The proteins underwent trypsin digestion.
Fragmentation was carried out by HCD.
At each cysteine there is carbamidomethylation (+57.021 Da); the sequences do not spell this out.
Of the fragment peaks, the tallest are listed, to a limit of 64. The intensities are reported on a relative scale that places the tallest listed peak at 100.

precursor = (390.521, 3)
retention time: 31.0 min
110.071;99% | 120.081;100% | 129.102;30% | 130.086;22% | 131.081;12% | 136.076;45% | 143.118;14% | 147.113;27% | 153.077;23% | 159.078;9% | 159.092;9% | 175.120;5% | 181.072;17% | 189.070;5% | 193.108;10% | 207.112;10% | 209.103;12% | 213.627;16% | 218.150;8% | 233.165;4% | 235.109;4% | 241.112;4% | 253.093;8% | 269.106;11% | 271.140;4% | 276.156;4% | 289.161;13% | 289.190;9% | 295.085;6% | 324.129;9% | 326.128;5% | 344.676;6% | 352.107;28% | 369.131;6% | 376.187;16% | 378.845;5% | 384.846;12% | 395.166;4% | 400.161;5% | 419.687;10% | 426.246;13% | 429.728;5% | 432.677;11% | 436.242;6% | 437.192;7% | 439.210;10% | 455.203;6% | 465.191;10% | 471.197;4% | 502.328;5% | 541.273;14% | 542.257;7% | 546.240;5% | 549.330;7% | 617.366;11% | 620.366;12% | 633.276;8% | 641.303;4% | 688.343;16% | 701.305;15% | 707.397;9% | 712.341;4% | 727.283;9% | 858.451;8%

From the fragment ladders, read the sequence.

Since the precursor at m/z 390.521 has charge 3+, its neutral mass is 1168.541 Da.

Beginning at water plus a proton (19.018), read the y ions from the C-terminus:
y1 147.113: +128.095 = K
y2 218.150: +71.037 = A
y3 289.190: +71.040 = A
y4 426.246: +137.056 = H
y5 541.273: +115.027 = D
y6 688.343: +147.070 = F
y8 858.451: +170.108 = a gap (could be A + V, or G + L/I, in either order)
Remaining mass between the last y ion and MH+: 311.10 = residues left unassigned

b ladder, starting at 1.007 for a proton, read from the N-terminus:
b1 181.072: +180.065 = H with the terminal +43.01
b3 369.131: +188.059 = a gap (could be G + M, in either order)

From b 181.072, y 858.451 and the neutral mass: 131.03 = M
From b 369.131, y 858.451 and the neutral mass: 57.03 = G
From b 369.131, y 688.343 and the neutral mass: 113.08 = L/I

The matched peptide reads [Carbamyl]-HMGLFDHAAK and has a calculated mass of 1168.545 Da. Telling L from I takes more than these masses.

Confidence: fairly high, 90%
Identified fragments:
imm. H 110.071
imm. F 120.081
y1-H2O 129.102
y1-NH3 130.086
y1 147.113
a1 153.077
b1 181.072
MG internal 189.070
HA internal 209.103
y4 2+ 213.627
y2 218.150
DH internal 253.093
y5 2+ 271.140
y3 289.190
DHA internal 324.129
y6 2+ 344.676
b3 369.131
LFD internal 376.187
p-NH3 3+ 384.846
DHAA internal 395.166
FDH internal 400.161
y4 426.246
y8 2+ 429.728
FDHA internal 471.197
y5 541.273
y6 688.343
y8 858.451